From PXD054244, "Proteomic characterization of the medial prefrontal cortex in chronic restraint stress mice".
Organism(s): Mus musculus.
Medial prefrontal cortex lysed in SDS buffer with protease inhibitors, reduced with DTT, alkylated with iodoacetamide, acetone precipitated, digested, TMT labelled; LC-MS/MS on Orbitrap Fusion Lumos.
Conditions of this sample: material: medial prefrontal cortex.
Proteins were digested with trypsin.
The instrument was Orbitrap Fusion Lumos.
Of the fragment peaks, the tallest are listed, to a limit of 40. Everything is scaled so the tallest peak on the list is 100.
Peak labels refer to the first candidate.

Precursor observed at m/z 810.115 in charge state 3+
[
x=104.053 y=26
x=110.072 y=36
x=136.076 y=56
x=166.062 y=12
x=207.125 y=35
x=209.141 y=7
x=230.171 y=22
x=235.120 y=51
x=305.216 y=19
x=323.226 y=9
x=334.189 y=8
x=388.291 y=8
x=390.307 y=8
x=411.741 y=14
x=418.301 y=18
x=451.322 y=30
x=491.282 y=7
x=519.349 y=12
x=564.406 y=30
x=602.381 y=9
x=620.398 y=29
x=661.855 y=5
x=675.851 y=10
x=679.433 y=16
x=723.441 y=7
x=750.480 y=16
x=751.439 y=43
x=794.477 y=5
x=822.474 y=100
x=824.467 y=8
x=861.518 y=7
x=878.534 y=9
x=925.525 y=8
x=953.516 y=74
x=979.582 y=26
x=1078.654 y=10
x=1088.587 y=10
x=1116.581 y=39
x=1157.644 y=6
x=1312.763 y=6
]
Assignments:
ion	m/z
b5	822.47
b6	953.52
imm. Y	136.08
int(PH)	235.12
b4	751.44
b7	1116.58
imm. H	110.07
int(PH-CO)	207.13
y2	564.41
y1	451.32
b3	620.40
imm. M	104.05
y6	979.58
cleaved tag	305.22
b1	418.30
y3	679.43
b2	519.35
b9++	675.85
y7	1078.65
a7	1088.59
b3-H2O	602.38
y5	878.53
a6	925.53
a1	390.31
int(PHV)	334.19
a4	723.44
y9	1312.76
a5	794.48
Matches:
1. (tmtpro)-LTTMAMYPHVTQADLK(tmtpro)	near certain
Monoisotopic mass: 2427.3151 Da
Bonds covered: 13 of 15
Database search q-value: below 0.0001
Organism: Mus musculus
Neutral mass: 2427.323 Da
Residues the ladder does not order: P8-H9, Q12-A13